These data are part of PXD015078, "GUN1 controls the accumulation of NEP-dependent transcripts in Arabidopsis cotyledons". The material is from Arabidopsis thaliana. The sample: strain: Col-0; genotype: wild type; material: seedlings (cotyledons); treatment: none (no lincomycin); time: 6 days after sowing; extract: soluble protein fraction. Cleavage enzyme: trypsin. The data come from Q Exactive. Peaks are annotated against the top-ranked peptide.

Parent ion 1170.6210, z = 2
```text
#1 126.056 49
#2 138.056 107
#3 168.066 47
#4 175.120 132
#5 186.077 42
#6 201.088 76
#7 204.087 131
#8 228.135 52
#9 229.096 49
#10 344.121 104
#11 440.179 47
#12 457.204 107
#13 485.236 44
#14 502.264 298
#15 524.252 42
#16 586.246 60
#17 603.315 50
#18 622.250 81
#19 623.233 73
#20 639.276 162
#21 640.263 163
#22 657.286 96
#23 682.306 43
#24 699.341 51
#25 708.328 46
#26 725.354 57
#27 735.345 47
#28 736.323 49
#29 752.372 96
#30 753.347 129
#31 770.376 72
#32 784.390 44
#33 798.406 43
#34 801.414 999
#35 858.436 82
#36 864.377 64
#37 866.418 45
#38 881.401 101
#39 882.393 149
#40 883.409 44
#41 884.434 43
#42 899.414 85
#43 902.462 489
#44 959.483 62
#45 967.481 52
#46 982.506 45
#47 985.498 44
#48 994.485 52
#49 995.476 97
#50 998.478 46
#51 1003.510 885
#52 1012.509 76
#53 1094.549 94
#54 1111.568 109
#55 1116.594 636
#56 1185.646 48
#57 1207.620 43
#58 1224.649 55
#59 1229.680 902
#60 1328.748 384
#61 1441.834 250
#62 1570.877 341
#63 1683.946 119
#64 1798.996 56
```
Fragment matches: 175.120 y(1)+; 502.264 y(4)+; 603.315 y(5)+; 801.414 y(7)+; 902.462 y(8)+; 1003.510 y(9)+; 1116.594 y(10)+; 1229.680 y(11)+; 1328.748 y(12)+; 1441.834 y(13)+; 1570.877 y(14)+; 1683.946 y(15)+; 1798.996 y(16)+; 201.088 b(2)+; 657.286 b(6)+; 770.376 b(7)+; 899.414 b(8)+; 1012.509 b(9)+; 1111.568 b(10)+; 1224.649 b(11)+; 485.236 y(4)-NH3+; 784.390 y(7)-NH3+; 985.498 y(9)-H2O+; 524.252 b(5)-H2O+; 639.276 b(6)-H2O+; 640.263 b(6)-NH3+; 753.347 b(7)-NH3+; 881.401 b(8)-H2O+; 882.393 b(8)-NH3+; 994.485 b(9)-H2O+; 995.476 b(9)-NH3+; 1094.549 b(10)-NH3+; 1207.620 b(11)-NH3+; 228.135 LN internal; 229.096 NN internal; 344.121 NND internal; 457.204 LNND internal
Interpretation: EALNNDIELVLLTTPTTPTER
Confidence in the match: 0.99
Modified residues: none | Molecular formula: C101H170N26O37 | Calculated mass: 2339.2220 Da | Backbone bonds with an ion: 14 of 20 | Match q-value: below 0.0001 | Measured neutral mass: 2339.227 Da | Order not fixed by the main ion series: E1-A2, L3-N5, P15-T16, P18-E20